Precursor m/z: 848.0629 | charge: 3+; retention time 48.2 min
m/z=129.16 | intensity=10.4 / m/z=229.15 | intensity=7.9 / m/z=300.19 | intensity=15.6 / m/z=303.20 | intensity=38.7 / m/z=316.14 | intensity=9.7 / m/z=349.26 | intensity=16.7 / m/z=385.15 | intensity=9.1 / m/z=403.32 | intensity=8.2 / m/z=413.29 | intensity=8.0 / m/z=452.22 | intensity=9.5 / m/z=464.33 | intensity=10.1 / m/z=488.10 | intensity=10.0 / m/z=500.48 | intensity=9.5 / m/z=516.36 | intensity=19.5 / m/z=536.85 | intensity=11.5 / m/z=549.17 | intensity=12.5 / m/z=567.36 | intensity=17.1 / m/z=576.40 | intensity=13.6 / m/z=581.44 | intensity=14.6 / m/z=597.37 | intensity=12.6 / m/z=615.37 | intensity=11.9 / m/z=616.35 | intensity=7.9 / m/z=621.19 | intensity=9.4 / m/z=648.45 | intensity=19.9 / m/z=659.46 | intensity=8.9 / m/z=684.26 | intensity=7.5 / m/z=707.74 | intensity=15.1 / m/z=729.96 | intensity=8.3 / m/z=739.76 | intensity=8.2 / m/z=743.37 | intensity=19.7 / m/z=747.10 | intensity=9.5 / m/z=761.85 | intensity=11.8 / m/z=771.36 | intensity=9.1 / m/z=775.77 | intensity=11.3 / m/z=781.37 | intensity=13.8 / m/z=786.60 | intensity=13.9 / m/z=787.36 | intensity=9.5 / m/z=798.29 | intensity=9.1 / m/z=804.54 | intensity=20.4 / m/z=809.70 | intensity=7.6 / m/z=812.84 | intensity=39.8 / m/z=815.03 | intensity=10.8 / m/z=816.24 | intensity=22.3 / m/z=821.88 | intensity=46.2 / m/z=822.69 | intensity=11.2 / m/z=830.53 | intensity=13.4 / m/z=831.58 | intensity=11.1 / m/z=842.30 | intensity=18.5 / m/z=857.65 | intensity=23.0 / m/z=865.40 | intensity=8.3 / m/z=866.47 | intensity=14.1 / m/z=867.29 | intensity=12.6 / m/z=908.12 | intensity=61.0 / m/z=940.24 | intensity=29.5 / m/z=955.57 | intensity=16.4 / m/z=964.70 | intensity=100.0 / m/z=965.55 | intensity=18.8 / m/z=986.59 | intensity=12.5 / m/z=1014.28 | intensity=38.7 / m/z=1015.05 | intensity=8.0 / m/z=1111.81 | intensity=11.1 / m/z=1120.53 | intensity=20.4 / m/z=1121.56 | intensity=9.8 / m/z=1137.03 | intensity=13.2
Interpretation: EASDLVLTAASHADAEGRGDTGDQR
How sure: very likely, 90%
Modifications: none
Calculated monoisotopic mass: 2541.1692 Da
Mass error: -0.9 ppm
Matched intensity: 47%
Protein match: Polysaccharide biosynthesis protein (KEC54_11645, A0A2N9AT10)
Organism: Methylorubrum extorquens
Neutral mass: 2541.167 Da
Matched peaks:
ion	m/z
y19++	964.70
y18++	908.12
y16++	821.88
y16-H2O++	812.84
y2	303.20
y20++	1014.28
y17++	857.65
b23++	1120.53
b5	516.36
p-H2O+++	842.30
y11++	581.44
y15++	786.60
y5	576.40
b6-H2O	597.37
b6	615.37
b4-H2O	385.15
b4	403.32
y4-H2O++	229.15

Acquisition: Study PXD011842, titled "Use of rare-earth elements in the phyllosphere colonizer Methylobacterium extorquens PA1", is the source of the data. The biological material was derived from Methylorubrum extorquens PA1. Recorded for this sample: strain: PA1; material: bacterial cells. Proteolysis: trypsin. Acquisition details: instrument Orbitrap Fusion, fragmentation HCD. The fragment scans are low resolution (about ±0.5 m/z).